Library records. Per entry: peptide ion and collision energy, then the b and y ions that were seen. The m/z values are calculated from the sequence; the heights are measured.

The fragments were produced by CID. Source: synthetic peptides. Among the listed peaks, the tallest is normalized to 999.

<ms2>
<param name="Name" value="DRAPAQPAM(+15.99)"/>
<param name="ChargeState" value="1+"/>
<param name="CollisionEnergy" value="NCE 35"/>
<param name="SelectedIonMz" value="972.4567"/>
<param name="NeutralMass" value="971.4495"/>
<mzs>334.143 343.172 511.262 630.292 639.321 701.329 807.411 857.430</mzs>
<intensities>60 60 30 60 100 70 180 999</intensities>
<ion>"y3" "b3" "b5" "y6" "b6" "y7" "b8" "y8"</ion>
</ms2>

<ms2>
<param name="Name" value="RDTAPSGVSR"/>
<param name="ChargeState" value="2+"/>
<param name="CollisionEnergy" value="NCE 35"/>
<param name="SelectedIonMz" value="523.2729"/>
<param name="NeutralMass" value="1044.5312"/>
<mzs>175.119 262.151 272.135 373.183 392.701 418.241 436.217 444.220 445.222 505.273 541.273 602.326 628.305 673.363 685.326 774.410 784.395 871.427 889.437</mzs>
<intensities>250 42 333 83 83 83 83 333 208 999 83 458 125 250 250 708 583 458 458</intensities>
<ion>"y1" "y2" "b2" "b3" "b8++" "y4" "b9++" "b4" "y9++" "y5" "b5" "y6" "b6" "y7" "b7" "y8" "b8" "b9" "y9"</ion>
</ms2>

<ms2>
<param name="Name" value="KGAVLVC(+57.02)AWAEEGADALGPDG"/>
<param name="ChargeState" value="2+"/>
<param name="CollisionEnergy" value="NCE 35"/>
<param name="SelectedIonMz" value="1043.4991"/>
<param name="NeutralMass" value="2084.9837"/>
<mzs>345.140 356.229 458.225 469.313 528.787 529.262 568.382 593.308 644.289 657.829 686.340 715.326 721.858 728.412 772.347 779.372 799.449 814.891 871.433 899.943 901.390 948.470 985.529 1005.983 1030.432 1056.566 1101.469 1185.609 1287.549 1314.651 1358.586 1371.673 1442.710 1518.617 1557.737 1617.685 1628.774 1730.769 1741.858 1798.879</mzs>
<intensities>283 50 166 83 50 117 300 50 100 33 67 67 50 150 216 133 266 300 183 216 200 150 833 699 150 250 233 300 183 316 83 83 233 166 233 67 300 50 999 366</intensities>
<ion>"y4" "b4" "y5" "b5" "b10++" "y6" "b6" "b11++" "y7" "b12++" "b13++" "y8" "b14++" "b7" "y9" "b15++" "b8" "b16++" "b17++" "b18++" "y10" "b19++" "b9" "b20++" "y11" "b10" "y12" "b11" "y13" "b12" "y14" "b13" "b14" "y15" "b15" "y16" "b16" "y17" "b17" "b18"</ion>
</ms2>

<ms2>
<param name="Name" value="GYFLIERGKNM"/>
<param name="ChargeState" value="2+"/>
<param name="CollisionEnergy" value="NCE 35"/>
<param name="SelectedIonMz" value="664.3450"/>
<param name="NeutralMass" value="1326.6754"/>
<mzs>221.092 264.101 368.160 392.196 424.226 449.218 468.751 480.768 481.245 532.798 554.303 589.819 594.329 605.319 635.834 723.371 734.361 847.445 879.472 936.494 960.530 1064.589 1107.598</mzs>
<intensities>59 118 455 59 59 73 29 206 397 147 411 999 176 309 176 59 485 500 176 88 176 500 73</intensities>
<ion>"b2" "y2" "b3" "y3" "y7++" "y4" "b8++" "y8++" "b4" "b9++" "y9++" "b10++" "b5" "y5" "y10++" "b6" "y6" "y7" "b7" "b8" "y8" "b9" "y9"</ion>
</ms2>